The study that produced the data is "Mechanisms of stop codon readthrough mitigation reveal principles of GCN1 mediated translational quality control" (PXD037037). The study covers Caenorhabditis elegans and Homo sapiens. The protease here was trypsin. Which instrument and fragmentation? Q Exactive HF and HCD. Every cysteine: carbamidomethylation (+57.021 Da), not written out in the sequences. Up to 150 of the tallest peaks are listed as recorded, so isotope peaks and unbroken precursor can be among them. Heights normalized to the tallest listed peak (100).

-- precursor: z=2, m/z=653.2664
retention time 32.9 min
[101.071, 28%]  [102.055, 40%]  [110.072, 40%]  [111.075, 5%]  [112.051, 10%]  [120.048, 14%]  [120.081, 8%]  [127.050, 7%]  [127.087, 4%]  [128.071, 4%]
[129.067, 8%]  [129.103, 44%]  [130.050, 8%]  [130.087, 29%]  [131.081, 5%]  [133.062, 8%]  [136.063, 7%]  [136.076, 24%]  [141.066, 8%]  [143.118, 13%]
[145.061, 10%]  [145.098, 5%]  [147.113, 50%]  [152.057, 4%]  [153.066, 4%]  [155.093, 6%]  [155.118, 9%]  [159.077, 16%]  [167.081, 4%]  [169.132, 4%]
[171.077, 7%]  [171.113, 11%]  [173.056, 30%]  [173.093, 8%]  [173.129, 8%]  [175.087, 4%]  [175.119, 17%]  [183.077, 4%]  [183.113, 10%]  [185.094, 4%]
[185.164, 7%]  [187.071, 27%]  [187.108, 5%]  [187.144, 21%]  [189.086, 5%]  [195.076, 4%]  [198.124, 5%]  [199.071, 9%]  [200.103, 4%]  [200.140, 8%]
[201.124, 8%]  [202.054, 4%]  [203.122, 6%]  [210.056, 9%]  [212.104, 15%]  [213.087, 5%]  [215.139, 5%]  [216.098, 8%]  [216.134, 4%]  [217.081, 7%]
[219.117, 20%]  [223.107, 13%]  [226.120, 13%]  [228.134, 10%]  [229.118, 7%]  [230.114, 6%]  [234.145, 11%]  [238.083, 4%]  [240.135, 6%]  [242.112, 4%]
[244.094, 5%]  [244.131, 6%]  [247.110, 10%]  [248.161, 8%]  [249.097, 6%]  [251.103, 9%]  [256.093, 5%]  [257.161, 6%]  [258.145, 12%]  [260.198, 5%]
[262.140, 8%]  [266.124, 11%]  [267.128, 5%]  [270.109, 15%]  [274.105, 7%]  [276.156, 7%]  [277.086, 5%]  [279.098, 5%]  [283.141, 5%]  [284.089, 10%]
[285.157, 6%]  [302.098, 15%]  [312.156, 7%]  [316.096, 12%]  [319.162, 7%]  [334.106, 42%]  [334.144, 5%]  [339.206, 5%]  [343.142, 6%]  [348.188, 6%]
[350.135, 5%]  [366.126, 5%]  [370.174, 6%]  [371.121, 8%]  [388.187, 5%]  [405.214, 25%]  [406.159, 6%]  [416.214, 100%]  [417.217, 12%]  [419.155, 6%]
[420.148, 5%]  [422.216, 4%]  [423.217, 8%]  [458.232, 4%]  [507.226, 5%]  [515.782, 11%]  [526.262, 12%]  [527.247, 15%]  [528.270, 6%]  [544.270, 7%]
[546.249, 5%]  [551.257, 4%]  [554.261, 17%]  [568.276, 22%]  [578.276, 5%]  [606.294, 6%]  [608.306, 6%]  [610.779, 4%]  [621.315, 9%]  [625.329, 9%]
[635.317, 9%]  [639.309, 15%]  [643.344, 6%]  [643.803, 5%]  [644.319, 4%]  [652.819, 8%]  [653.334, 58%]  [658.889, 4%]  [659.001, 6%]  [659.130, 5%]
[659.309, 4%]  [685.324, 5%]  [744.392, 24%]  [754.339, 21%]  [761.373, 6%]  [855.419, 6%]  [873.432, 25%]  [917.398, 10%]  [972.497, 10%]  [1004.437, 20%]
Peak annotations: {"102.06": "immonium E", "129.10": "y1-H2O", "130.09": "y1-NH3", "136.08": "immonium Y", "145.06": "a2", "147.11": "y1", "173.06": "b2", "216.13": "y2-H2O", "234.15": "y2", "274.11": "a3", "284.09": "b3-H2O", "302.10": "b3", "348.19": "y3", "350.14": "internal-YDA", "371.12": "b4-H2O", "388.19": "y4-NH3", "405.21": "y4", "568.28": "y5", "639.31": "y6", "754.34": "y7", "917.40": "y8", "1004.44": "y9"}
Best hit: DGESYDAYGNSK 0.99
Molecular formula: C54H76N14O24
Theoretical neutral mass: 1304.5157 Da
Mass error: +2.0 ppm
Intensity explained: 25%
Protein: SXP/RAL-2 family protein Ani s 5-like cation-binding domain-containing protein (srlf-7, Q18577)
Residues: 231-242
Order not fixed by the main ion series: D1-G2